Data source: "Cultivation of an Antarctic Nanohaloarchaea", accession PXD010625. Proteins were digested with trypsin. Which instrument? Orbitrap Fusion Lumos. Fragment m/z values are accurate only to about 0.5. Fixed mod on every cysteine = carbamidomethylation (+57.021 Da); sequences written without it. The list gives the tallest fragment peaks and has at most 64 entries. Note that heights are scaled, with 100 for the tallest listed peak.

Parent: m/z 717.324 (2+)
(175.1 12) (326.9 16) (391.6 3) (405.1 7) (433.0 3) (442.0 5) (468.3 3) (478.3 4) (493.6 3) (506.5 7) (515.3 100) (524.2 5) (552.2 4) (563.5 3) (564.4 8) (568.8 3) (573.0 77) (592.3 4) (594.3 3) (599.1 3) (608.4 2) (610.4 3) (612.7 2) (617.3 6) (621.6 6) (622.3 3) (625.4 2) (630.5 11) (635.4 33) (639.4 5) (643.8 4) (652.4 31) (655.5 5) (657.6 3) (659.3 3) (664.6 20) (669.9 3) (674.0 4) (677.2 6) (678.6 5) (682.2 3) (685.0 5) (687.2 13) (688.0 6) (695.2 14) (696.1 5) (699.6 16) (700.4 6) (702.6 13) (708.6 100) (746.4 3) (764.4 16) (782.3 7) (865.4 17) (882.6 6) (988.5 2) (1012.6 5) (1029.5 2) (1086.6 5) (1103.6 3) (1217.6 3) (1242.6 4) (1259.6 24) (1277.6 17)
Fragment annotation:
b2 or y1 175.1
b4 405.1
y3 468.3
y8 2+ 515.3
a5 524.2
b5 552.2
y9 2+ 573.0
y10 2+ or b11 2+ 630.5
y5-NH3 or b6-H2O 635.4
y5 652.4
y11 2+ 674.0
precursor-H2O 2+ 708.6
y6-NH3 or b7-H2O 764.4
b7 782.3
y7-NH3 865.4
y7 882.6
y8-NH3 1012.6
y8 1029.5
b10 1103.6
y10 1259.6
Best hit: SSDDFTEPSHRR [confident]
Mods: none
Calculated mass: 1432.6331 Da
Explained intensity: 64%
Bond coverage: 8 of 11
Observed mass: 1432.633 Da